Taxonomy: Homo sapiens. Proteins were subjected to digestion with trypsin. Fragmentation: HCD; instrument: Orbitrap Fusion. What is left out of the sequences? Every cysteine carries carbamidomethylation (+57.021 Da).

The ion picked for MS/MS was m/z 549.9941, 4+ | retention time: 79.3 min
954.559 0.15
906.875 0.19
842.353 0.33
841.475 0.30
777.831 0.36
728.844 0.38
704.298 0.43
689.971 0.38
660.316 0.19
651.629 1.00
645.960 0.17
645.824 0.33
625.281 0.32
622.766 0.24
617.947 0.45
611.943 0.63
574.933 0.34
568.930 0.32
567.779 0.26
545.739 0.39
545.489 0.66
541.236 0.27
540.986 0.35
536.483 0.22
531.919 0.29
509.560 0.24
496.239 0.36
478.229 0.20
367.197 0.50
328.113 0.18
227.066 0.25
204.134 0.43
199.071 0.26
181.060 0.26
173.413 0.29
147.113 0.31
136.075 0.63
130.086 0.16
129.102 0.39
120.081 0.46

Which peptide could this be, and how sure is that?
EDTEEHHLRDYFEEYGK
Conf.: very high

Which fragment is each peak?
120.081 = immonium F, 129.102 = y1-H2O, 130.086 = y1-NH3, 136.075 = immonium Y, 147.113 = y1, 204.134 = y2, 227.066 = b2-H2O, 328.113 = b3-H2O, 367.197 = y3, 478.229 = y4-H2O, 496.239 = y4, 531.919 = y12+++, 545.489 = parent-H2O++++, 545.739 = parent-NH3++++, 574.933 = y13+++, 617.947 = y14+++, 622.766 = b10-H2O++, 625.281 = y5, 651.629 = y15+++, 660.316 = y10++, 689.971 = y16+++, 704.298 = b11-H2O++, 728.844 = y11++, 777.831 = b12-H2O++, 842.353 = b13-H2O++, 906.875 = b14-H2O++

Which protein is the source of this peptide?
Heterogeneous nuclear ribonucleoproteins A2/B1 (HNRNPA2B1, P22626), residues 121 to 137.